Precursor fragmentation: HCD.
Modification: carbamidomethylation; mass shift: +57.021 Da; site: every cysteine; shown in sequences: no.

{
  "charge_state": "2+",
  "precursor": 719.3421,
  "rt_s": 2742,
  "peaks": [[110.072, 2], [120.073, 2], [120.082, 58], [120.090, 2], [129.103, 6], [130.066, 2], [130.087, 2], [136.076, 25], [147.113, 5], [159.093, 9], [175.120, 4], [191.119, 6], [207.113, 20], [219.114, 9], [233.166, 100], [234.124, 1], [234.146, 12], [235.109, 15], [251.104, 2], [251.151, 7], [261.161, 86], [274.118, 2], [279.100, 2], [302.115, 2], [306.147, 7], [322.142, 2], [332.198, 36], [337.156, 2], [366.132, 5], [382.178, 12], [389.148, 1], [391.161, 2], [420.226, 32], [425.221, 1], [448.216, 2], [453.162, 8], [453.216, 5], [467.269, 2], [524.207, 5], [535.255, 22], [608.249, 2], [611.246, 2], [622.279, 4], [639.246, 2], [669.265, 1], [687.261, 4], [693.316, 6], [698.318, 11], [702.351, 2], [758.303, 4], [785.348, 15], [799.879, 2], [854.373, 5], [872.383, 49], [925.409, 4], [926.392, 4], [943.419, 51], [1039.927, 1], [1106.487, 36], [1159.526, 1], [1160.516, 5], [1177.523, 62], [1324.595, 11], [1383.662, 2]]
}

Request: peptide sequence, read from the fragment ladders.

Precursor m/z = 719.3421, charge = 2+, neutral mass = 1436.670 Da.

y ladder, starting at 19.018 for water plus a proton, read from the C-terminus:
y1 147.113: +128.095 = K
y2 234.146: +87.033 = S
y3 420.226: +186.080 = W
y4 535.255: +115.029 = D
y5 698.318: +163.063 = Y
y6 785.348: +87.030 = S
y7 872.383: +87.035 = S
y8 943.419: +71.036 = A
y9 1106.487: +163.068 = Y
y10 1177.523: +71.036 = A
y11 1324.595: +147.072 = F
From the end of the y ladder to the whole peptide (MH+): 113.08 = L/I

Reading from the N-terminal end, the b series starts at a proton (1.007):
b2 261.161: +260.154 = a gap that fits F + L/I (order open)
b3 332.198: +71.037 = A

The peptide IFAYASSYDWSK is the match, with a theoretical mass of 1436.661 Da. Note that the steps do not separate L from I.

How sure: secure
Fragment ions: 147.113 is y1 | 234.146 is y2 | 420.226 is y3 | 535.255 is y4 | 698.318 is y5 | 785.348 is y6 | 872.383 is y7 | 943.419 is y8 | 1106.487 is y9 | 1177.523 is y10 | 1324.595 is y11 | 261.161 is b2 | 332.198 is b3 | 129.103 is y1-H2O | 130.087 is y1-NH3 | 854.373 is y7-H2O | 925.409 is y8-H2O | 926.392 is y8-NH3 | 233.166 is a2 | 191.119 is internal FA-CO | 207.113 is internal AY-CO | 219.114 is internal FA | 235.109 is internal AY | 251.104 is internal SY | 274.118 is internal WS | 279.100 is internal YD | 302.115 is internal DW | 306.147 is internal AYA | 322.142 is internal YAS | 366.132 is internal SYD | 382.178 is internal FAY | 389.148 is internal DWS | 453.162 is internal SSYD | 453.216 is internal FAYA | 120.082 is immonium F | 136.076 is immonium Y | 159.093 is immonium W